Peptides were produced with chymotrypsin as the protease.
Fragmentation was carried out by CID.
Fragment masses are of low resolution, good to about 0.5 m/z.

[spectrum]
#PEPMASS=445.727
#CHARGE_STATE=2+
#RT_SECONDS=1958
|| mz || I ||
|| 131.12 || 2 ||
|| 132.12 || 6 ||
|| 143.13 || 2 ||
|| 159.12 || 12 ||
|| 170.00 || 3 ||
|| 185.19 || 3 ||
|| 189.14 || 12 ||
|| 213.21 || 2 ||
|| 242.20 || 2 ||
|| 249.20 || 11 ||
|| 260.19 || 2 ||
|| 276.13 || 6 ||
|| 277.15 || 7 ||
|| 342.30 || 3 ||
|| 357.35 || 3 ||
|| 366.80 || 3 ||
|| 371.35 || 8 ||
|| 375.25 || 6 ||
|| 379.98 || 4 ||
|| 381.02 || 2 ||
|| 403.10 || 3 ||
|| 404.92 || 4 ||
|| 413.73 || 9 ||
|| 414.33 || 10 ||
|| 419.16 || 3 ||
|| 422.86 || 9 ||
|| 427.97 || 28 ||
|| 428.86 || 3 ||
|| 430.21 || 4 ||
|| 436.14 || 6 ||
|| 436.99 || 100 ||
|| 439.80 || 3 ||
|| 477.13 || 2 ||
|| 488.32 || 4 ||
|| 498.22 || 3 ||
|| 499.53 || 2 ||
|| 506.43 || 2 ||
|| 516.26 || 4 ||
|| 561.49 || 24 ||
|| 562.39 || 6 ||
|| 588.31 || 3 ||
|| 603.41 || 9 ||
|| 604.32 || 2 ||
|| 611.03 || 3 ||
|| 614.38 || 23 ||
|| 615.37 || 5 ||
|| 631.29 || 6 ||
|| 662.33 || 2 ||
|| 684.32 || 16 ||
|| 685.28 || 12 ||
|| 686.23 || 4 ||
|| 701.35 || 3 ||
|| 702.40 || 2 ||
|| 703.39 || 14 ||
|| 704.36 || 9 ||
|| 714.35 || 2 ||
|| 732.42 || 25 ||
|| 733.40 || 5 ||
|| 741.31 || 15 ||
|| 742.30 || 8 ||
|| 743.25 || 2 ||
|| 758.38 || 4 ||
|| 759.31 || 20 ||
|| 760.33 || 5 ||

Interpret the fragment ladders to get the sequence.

The neutral mass is 889.439 Da for the 2+ precursor at m/z 445.727.

y-ion ladder, read starting at the C-terminus, from H2O plus a proton (19.018):
y1 132.12: +113.10 = L/I
y3 375.25: +243.13 = possibly D + K/Q, or E + N, or G + W, or R + S
y4 488.32: +113.07 = L/I
y5 603.41: +115.09 = D
y6 732.42: +129.01 = E
Going from the last y ion to the whole peptide (MH+): 158.03 = possibly A + S, or G + T

Reading from the N-terminal end, the b series starts at a proton (1.007):
b2 159.12: +158.11 = possibly A + S, or G + T
b4 403.10: +243.98 = possibly D + E, or F + P, or L/I + M, or M(+15.99) + P
b5 516.26: +113.16 = L/I
b6 631.29: +115.03 = D
b7 759.31: +128.02 = K/Q
MH+ less water exceeds the last b ion by 113.13, corresponding to L/I

These steps get as far as (158.11 Da)EDLD(K/Q)L, leaving the gaps open. Any L could be I.

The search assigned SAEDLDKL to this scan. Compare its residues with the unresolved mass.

158.11 = SA (calculated 158.069)
The peptide's calculated mass is 889.439 Da.

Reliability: confident, 99%
Fragment annotation: 131.12 a2 | 132.12 y1 | 159.12 b2 | 242.20 y2-H2O | 375.25 y3 | 403.10 b4 | 436.99 prec-H2O++ | 488.32 y4 | 498.22 b5-H2O | 516.26 b5 | 603.41 y5 | 604.32 y5 isotope | 631.29 b6 | 714.35 y6-H2O | 732.42 y6 | 733.40 y6 isotope | 741.31 b7-H2O | 742.30 b7-H2O isotope | 759.31 b7 | 760.33 b7 isotope